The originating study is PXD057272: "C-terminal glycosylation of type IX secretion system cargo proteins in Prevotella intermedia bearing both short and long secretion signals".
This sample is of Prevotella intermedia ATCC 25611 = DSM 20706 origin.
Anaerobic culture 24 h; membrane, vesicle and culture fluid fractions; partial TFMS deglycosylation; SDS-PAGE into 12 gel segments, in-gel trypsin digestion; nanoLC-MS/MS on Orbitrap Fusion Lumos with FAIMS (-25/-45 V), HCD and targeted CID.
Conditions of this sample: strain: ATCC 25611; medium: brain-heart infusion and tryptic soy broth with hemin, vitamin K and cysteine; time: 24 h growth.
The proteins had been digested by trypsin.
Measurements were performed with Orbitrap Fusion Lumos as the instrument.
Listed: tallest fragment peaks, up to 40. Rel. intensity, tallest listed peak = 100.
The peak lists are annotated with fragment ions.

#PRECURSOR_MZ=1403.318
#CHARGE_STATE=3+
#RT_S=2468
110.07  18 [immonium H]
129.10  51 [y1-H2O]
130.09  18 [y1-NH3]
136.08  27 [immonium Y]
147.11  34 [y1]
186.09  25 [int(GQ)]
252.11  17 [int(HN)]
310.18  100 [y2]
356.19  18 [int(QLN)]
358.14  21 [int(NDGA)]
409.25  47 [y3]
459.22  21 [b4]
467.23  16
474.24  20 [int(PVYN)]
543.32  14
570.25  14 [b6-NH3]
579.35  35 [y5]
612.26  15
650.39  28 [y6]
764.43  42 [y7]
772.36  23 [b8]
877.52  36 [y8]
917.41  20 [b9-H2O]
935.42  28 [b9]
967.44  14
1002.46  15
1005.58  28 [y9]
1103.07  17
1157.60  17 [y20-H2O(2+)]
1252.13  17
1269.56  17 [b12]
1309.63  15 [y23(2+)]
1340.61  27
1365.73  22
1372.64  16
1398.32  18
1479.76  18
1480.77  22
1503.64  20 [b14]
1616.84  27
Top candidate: TKNDGAGQYGYNAYSNGDQPVYNIHNS(fo)M(ox)VQLNAGIVYK, long shot
Observed mass: 4206.932 Da